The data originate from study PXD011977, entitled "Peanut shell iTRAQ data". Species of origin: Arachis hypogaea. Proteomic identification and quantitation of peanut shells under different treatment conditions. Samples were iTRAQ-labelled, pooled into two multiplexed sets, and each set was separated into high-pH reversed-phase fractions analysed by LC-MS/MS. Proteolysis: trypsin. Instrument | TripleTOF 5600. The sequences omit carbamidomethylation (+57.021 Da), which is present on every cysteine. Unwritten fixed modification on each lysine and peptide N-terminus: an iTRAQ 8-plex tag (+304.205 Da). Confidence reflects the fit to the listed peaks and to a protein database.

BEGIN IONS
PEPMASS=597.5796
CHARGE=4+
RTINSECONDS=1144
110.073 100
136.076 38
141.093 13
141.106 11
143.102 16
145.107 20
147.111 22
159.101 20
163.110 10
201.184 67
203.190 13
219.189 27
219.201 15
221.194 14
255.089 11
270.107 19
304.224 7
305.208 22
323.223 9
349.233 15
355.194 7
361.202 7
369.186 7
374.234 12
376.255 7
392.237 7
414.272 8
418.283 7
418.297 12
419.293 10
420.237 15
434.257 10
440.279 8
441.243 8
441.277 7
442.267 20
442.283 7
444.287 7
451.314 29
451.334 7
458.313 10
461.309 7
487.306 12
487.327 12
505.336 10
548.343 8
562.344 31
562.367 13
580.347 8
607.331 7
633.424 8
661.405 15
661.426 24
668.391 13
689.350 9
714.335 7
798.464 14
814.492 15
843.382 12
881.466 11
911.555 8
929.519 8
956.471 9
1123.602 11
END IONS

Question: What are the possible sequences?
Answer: SLGVHIVPGDLYDHEK
Confidence: near certain, 99%

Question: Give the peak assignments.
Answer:
m/z 451.314: y1
m/z 580.347: y2
m/z 689.350: y9++
m/z 392.237: b1
m/z 505.336: b2
m/z 562.344: b3
m/z 661.426: b4
m/z 798.464: b5
m/z 911.555: b6
m/z 487.327: b2-H2O
m/z 270.107: int(PGD)
m/z 110.073: Imm-H
m/z 136.076: Imm-Y
m/z 305.208: intact tag

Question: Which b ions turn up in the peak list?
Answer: b1, b2, b3, b4, b5 and b6.

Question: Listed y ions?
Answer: y1, y2 and y9.

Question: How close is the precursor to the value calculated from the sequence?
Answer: Theoretical m/z 597.5849; mass error -8.9 ppm.